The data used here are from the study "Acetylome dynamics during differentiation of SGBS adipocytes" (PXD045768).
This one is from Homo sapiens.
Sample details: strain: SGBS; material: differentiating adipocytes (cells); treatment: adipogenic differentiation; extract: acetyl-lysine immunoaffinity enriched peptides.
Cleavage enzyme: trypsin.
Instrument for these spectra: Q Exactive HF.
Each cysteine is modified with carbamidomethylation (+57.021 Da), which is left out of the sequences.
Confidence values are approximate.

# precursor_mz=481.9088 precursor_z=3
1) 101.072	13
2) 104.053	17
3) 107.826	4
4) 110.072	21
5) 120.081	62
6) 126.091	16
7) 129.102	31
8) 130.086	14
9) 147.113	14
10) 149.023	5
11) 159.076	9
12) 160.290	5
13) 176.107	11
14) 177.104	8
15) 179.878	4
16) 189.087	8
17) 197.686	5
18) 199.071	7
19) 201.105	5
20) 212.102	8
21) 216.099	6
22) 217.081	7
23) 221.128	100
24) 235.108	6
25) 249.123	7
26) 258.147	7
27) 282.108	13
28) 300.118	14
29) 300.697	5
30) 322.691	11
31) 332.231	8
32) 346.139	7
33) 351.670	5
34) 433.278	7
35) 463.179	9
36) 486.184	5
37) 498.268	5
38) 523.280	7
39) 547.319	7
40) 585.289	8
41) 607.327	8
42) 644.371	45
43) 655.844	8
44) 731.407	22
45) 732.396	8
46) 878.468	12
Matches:
* TFDTTFSPNTGKK (confidence 0.99)
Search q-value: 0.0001; Protein: Non-selective voltage-gated ion channel VDAC2 (VDAC2, P45880); Position in protein: 109-121; Termini: one end was not made by the enzyme; Stretches of unproven order: T1-F2, D3-T5, G11-K12
Peak identities:
120.081: immonium F
129.102: y1-H2O+
130.086: y1-NH3+
147.113: y1+
159.076: int(TG)
189.087: int(DT-CO)
199.071: int(DT-H2O)
212.102: int(PN)
216.099: int(NT)
217.081: int(DT)
221.128: a2+
235.108: int(FS)
249.123: b2+
322.691: y6++
332.231: y3+
346.139: b3-H2O+
433.278: y4+
498.268: int(PNTGK)
547.319: y5+
644.371: y6+
731.407: y7+
878.468: y8+